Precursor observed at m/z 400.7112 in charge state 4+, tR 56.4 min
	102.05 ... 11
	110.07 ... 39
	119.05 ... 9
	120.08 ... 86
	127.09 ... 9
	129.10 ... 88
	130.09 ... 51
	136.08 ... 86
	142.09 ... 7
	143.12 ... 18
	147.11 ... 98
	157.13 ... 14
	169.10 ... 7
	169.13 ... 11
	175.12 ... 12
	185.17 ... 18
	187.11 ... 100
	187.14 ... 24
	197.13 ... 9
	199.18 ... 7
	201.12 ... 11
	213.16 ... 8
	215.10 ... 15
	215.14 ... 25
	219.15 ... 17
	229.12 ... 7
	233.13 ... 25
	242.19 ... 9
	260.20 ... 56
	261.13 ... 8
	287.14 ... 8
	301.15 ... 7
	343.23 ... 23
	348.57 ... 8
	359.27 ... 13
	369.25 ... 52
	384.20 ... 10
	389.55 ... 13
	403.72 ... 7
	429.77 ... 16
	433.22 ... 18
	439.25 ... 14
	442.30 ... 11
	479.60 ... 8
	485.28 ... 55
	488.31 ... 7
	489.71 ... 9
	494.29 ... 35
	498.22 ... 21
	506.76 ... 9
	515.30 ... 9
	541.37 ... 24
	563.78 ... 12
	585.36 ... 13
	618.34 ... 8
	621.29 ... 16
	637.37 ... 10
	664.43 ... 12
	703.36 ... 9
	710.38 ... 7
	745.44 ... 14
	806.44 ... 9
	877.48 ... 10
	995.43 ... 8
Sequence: FVHSSIHGFNDVLK
Confidence in the match: 99%
Other candidates: none
Modified residues: none
Elemental formula: C74H110N20O20
Monoisotopic mass: 1598.8205 Da
Mass error: -3.0 ppm
Explained intensity: 37%
Bond coverage: 7 of 13
From protein: Cell division protein FtsA (ftsA, A0A3E4KPU9)
Location: 348-361
Protein's organism: Bacteroides intestinalis
Interpreted peaks: 147.11 -> y1; 260.20 -> y2; 359.27 -> y3; 384.20 -> b3; 433.22 -> b8++; 506.76 -> b9++; 563.78 -> b10++; 621.29 -> b11++; 129.10 -> y1-H2O; 130.09 -> y1-NH3; 242.19 -> y2-H2O; 219.15 -> a2; 110.07 -> imm H; 120.08 -> imm F

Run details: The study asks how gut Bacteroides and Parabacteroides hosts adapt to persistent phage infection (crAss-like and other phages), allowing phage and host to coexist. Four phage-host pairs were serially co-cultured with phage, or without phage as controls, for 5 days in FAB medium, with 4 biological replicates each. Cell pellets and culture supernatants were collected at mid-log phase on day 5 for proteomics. The protein sample was treated with trypsin for digestion. Setup: Orbitrap Exploris 480, HCD.